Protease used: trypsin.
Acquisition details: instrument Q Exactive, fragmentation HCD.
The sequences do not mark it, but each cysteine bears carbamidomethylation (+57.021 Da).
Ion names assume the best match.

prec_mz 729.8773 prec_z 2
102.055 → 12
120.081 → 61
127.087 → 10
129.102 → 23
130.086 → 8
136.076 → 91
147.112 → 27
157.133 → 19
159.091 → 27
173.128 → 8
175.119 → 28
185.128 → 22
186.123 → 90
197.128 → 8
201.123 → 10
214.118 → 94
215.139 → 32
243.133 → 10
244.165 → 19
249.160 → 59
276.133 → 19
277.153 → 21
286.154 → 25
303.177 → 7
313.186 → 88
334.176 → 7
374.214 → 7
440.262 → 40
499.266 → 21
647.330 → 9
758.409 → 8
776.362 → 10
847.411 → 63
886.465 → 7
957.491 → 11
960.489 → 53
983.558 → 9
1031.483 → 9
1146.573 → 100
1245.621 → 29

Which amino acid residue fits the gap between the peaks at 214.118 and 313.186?
Between the peaks lies a gap of 99.068, matching valine (V), for which the residue mass is 99.068.

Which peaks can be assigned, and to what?
- 102.06: imm. E
- 157.13: internal IA-CO
- 159.09: imm. W
- 175.12: y1+
- 185.13: internal IA
- 186.12: a2+
- 214.12: b2+
- 286.15: y2-NH3+
- 303.18: y2+
- 313.19: b3+
- 374.21: y3+
- 499.27: b4+
- 647.33: y5+
- 847.41: y7+
- 960.49: y8+
- 1146.57: y9+

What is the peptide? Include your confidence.
NVVWIAECIAQR (high, 99%)